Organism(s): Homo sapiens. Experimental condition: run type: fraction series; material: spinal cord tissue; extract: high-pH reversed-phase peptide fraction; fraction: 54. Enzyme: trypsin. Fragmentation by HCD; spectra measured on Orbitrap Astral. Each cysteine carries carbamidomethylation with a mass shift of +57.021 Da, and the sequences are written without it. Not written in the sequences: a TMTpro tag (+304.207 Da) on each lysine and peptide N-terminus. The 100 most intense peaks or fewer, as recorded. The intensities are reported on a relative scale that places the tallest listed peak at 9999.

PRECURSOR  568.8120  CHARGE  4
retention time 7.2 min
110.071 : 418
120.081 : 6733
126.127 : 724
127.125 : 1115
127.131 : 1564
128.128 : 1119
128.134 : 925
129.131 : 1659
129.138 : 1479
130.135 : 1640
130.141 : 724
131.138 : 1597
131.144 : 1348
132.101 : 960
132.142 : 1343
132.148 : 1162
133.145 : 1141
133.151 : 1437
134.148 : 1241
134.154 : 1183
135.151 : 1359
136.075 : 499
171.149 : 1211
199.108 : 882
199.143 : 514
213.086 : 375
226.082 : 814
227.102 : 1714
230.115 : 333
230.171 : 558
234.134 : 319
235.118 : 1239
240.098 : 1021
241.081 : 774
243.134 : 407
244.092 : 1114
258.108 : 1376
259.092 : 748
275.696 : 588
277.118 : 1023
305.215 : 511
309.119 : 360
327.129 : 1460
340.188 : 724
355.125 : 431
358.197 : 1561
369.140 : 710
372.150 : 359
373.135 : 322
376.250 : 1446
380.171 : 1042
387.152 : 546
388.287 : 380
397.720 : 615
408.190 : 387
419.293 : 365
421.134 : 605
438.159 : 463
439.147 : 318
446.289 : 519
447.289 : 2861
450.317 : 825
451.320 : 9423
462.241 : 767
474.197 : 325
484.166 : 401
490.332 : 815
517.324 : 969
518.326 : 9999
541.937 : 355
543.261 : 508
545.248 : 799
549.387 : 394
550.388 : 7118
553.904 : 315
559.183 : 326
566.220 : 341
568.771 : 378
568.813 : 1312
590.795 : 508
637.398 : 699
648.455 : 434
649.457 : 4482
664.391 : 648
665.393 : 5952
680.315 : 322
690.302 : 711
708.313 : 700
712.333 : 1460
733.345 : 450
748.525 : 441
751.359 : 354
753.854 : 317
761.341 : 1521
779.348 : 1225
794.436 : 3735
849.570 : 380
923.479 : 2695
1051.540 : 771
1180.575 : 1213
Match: AAAFEEQENETVVVK 99%
Monoisotopic mass: 2271.2244 Da
Intensity explained: 75%
Bond coverage: 13 of 14
Source protein: Talin-1 (TLN1, Q9Y490)
Organism: Homo sapiens
Residues whose order the peaks leave open: N9-E10
Fragment matches: 518.33 b3, 451.32 y1, 550.39 y2, 120.08 imm(F), 665.39 b4, 649.46 y3, 794.44 b5, 447.29 b2, 923.48 b6, 129.13 reporter ion, 130.14 reporter ion, 131.14 reporter ion, 127.13 reporter ion, 129.14 reporter ion, 376.25 b1, 133.15 reporter ion, 258.11 internal-EQ, 135.15 reporter ion, 131.14 reporter ion, 132.14 reporter ion, 568.81 p 4+, 134.15 reporter ion, 1180.58 b8, 171.15 internal-VV-CO, 134.15 reporter ion, 132.15 reporter ion, 133.15 reporter ion, 128.13 reporter ion, 127.13 reporter ion, 244.09 internal-EN, 277.12 internal-FE, 240.10 internal-EQ-H2O, 128.13 reporter ion, 490.33 a3, 226.08 internal-EN-H2O, 241.08 internal-EE-H2O, 1051.54 b7, 259.09 internal-EE, 126.13 reporter ion, 130.14 reporter ion, 369.14 internal-EEQ-H2O, 637.40 a4, 275.70 y2 2+, 387.15 internal-EEQ, 199.14 internal-VV, 305.22 tag ion, 748.53 y4, 355.13 internal-ENE-H2O, 849.57 y5, 419.29 a2, 372.15 internal-QEN, 230.12 internal-EQ-CO, 373.14 internal-ENE